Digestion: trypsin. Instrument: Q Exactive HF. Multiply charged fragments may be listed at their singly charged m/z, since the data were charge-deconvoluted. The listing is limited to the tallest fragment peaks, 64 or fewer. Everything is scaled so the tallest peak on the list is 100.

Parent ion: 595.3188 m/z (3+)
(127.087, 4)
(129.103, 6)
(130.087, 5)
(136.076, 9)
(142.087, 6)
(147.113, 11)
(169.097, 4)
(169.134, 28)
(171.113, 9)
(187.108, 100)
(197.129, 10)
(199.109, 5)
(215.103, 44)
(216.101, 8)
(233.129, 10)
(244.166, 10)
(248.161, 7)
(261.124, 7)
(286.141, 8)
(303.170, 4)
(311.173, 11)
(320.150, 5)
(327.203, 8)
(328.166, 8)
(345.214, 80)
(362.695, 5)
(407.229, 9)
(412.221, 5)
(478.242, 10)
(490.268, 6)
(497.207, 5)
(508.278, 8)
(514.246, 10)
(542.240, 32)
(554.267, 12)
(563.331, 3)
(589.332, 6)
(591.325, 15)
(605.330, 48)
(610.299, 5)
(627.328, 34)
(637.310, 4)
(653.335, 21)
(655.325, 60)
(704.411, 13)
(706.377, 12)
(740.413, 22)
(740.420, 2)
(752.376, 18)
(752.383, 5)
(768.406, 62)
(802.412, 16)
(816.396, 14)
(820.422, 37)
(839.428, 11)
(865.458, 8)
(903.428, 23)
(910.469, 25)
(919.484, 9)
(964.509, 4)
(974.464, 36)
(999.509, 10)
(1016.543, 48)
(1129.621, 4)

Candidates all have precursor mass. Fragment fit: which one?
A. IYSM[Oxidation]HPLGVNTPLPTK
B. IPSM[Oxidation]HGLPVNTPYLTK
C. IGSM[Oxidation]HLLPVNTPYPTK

Option C: IGSM[Oxidation]HLLPVNTPYPTK. Matched b and y ions per candidate: 3 for A, 4 for B and 17 for C.

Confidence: 0.99
Interpreted peaks: 129.10: y1-H2O, 130.09: y1-NH3, 136.08: Imm-Y, 147.11: y1, 169.13: internal-PV-CO, 171.11: b2, 197.13: internal-PV, 199.11: internal-TP, 216.10: internal-NT, 233.13: internal-PY-CO, 248.16: y2, 261.12: internal-PY, 303.17: y5 2+, 311.17: internal-PVN, 327.20: y3-H2O, 328.17: b6 2+, 345.21: y3, 412.22: internal-PVNT, 478.24: b5-CH4SO, 490.27: y4-H2O, 508.28: y4, 514.25: a5, 542.24: b5, 591.33: b6-CH4SO, 605.33: y5, 627.33: a6, 637.31: b6-H2O, 655.33: b6, 704.41: b7-CH4SO, 706.38: y6, 740.41: a7, 768.41: b7, 802.41: y7-H2O, 820.42: y7, 865.46: b8, 919.48: y8, 999.51: y9-NH3, 1016.54: y9, 1129.62: y10